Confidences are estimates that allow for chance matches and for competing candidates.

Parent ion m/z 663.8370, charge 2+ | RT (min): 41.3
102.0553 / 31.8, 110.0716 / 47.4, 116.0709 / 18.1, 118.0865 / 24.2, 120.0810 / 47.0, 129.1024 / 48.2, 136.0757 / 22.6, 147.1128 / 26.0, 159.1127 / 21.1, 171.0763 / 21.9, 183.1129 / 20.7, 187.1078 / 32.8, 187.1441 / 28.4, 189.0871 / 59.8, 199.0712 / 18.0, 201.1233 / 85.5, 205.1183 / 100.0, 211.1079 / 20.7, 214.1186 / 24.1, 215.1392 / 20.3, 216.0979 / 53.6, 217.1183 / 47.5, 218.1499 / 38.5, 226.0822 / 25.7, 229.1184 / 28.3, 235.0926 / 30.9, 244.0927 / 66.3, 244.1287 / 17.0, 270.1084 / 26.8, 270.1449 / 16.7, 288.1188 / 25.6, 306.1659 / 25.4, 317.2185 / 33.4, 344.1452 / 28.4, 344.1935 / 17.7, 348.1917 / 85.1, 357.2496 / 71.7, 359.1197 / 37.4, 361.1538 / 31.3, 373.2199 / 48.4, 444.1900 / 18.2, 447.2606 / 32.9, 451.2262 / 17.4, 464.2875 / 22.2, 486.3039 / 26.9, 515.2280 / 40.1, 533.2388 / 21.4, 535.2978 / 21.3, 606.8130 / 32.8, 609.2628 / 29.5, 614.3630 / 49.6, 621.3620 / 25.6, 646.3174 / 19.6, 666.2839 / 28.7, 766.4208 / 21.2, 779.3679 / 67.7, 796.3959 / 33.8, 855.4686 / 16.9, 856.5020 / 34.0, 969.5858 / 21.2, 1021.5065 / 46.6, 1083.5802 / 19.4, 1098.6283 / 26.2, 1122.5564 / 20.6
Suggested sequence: NEDLHGLK(+114.04)TSV
How sure: 99%
Next best: -
Modified residues: a diglycine remnant of ubiquitin on K8
Molecular formula: C55H91N17O21
Theoretical neutral mass: 1325.6575 Da
Mass error: +1.4 ppm
Explained intensity: 33%
Source protein: Uncharacterized protein F54D1.6 (F54D1.6, Q20762)
Taxon: Caenorhabditis elegans
Measured neutral mass: 1325.659 Da
Annotated peaks:
102.0553 / 31.8 [Imm-E], 110.0716 / 47.4 [Imm-H], 116.0709 / 18.1 [?], 118.0865 / 24.2 [y1], 120.0810 / 47.0 [?], 129.1024 / 48.2 [?], 136.0757 / 22.6 [?], 147.1128 / 26.0 [?], 159.1127 / 21.1 [?], 171.0763 / 21.9 [?], 183.1129 / 20.7 [?], 187.1078 / 32.8 [y2-H2O], 187.1441 / 28.4 [?], 189.0871 / 59.8 [?], 199.0712 / 18.0 [?], 201.1233 / 85.5 [?], 205.1183 / 100.0 [y2], 211.1079 / 20.7 [?], 214.1186 / 24.1 [?], 215.1392 / 20.3 [?], 216.0979 / 53.6 [a2], 217.1183 / 47.5 [?], 218.1499 / 38.5 [?], 226.0822 / 25.7 [b2-H2O], 229.1184 / 28.3 [?], 235.0926 / 30.9 [?], 244.0927 / 66.3 [b2], 244.1287 / 17.0 [?], 270.1084 / 26.8 [?], 270.1449 / 16.7 [?], 288.1188 / 25.6 [?], 306.1659 / 25.4 [y3], 317.2185 / 33.4 [?], 344.1452 / 28.4 [?], 344.1935 / 17.7 [?], 348.1917 / 85.1 [?], 357.2496 / 71.7 [?], 359.1197 / 37.4 [b3], 361.1538 / 31.3 [?], 373.2199 / 48.4 [?], 444.1900 / 18.2 [?], 447.2606 / 32.9 [?], 451.2262 / 17.4 [?], 464.2875 / 22.2 [?], 486.3039 / 26.9 [?], 515.2280 / 40.1 [?], 533.2388 / 21.4 [?], 535.2978 / 21.3 [?], 606.8130 / 32.8 [y10^2], 609.2628 / 29.5 [b5], 614.3630 / 49.6 [?], 621.3620 / 25.6 [?], 646.3174 / 19.6 [?], 666.2839 / 28.7 [b6], 766.4208 / 21.2 [?], 779.3679 / 67.7 [b7], 796.3959 / 33.8 [?], 855.4686 / 16.9 [y7], 856.5020 / 34.0 [?], 969.5858 / 21.2 [?], 1021.5065 / 46.6 [b8], 1083.5802 / 19.4 [y9], 1098.6283 / 26.2 [?], 1122.5564 / 20.6 [b9]

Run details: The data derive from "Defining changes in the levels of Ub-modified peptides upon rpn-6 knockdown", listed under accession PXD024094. Sampled organism(s): Caenorhabditis elegans. Study of how proteasome loss changes ubiquitinated peptides in young adult Caenorhabditis elegans. Day-5 adult worms were fed control vector RNAi or rpn-6 RNAi, and diGly-modified peptides were enriched and quantified label-free. Sample conditions: material: whole worms; genotype: wild type; time: day 5 of adulthood; extract: diGly (K-ε-GG) peptide enrichment; treatment: vector RNAi (control). Protein digestion was performed with trypsin. Mass spectrometer: Q Exactive HF. Fragmentation method: HCD.